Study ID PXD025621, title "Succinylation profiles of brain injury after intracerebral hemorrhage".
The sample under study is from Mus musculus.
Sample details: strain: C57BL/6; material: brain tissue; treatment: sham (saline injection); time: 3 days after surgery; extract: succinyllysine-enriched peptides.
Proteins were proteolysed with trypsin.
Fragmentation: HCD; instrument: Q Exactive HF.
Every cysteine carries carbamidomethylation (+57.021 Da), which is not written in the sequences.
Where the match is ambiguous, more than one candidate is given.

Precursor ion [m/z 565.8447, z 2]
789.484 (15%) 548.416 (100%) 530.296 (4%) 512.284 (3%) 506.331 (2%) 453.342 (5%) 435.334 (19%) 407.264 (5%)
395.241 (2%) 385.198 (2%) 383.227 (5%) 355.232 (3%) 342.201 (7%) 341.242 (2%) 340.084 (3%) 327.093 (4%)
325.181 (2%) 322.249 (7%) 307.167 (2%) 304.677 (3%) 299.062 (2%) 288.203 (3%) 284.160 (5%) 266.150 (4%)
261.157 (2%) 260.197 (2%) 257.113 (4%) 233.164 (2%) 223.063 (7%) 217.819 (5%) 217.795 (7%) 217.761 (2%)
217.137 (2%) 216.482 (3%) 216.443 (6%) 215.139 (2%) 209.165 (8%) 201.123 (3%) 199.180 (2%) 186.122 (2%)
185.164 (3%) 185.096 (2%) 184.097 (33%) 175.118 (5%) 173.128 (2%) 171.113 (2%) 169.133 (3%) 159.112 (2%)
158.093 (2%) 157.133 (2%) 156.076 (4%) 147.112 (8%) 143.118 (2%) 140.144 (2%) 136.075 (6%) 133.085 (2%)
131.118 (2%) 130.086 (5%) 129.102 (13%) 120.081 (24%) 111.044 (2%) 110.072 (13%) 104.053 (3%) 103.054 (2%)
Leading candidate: IK[+100.0160]PSVVFLK
Assignment confidence: 75%
Not ruled out: anything else (prob. 25%)
Matched peaks:
120.081  F immonium
129.102  y1-H2O
130.086  y1-NH3
147.112  y1
260.197  y2
342.201  b2
395.241  y7++
407.264  y3
506.331  y4
789.484  y7